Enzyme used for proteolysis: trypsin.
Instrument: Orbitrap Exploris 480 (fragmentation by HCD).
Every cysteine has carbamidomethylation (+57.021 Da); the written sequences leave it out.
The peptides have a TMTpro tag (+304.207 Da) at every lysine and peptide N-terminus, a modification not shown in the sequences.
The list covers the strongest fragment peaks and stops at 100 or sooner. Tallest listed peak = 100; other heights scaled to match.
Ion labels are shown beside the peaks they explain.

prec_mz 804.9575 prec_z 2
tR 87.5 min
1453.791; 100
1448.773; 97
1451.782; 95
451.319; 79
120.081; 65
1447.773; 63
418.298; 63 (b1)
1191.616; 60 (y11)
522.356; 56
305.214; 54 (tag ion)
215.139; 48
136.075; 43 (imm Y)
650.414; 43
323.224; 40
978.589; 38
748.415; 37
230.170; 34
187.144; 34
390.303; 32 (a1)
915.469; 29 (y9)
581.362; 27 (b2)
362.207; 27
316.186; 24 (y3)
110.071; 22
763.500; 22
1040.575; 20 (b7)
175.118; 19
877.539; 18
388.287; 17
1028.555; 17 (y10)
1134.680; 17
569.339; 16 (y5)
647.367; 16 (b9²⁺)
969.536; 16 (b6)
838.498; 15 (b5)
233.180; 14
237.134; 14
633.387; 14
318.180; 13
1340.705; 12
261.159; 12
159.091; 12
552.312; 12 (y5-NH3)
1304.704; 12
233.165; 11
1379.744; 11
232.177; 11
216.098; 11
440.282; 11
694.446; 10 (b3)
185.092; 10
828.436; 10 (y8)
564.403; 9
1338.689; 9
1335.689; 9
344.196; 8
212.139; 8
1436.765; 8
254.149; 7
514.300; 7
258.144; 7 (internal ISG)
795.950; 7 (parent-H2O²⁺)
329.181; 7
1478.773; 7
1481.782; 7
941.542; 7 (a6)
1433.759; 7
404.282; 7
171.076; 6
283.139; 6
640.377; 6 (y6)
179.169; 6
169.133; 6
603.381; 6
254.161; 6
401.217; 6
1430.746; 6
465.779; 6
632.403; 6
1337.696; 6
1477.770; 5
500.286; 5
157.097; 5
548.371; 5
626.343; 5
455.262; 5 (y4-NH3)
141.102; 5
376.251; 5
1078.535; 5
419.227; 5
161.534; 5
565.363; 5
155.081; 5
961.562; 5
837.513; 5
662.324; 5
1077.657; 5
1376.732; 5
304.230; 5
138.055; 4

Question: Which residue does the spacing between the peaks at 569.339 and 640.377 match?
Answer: The gap equals 71.038 and corresponds to alanine (A), which has a residue mass of 71.037.

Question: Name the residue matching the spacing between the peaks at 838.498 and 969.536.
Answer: A difference of 131.038 is observed; it matches methionine (M), residue mass 131.040.

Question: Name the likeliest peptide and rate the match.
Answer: IYISGMAPRPSL (99%)

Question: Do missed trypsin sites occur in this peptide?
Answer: No, none.

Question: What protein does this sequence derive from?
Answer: Vitronectin (VTN, P04004), residues 354 to 365.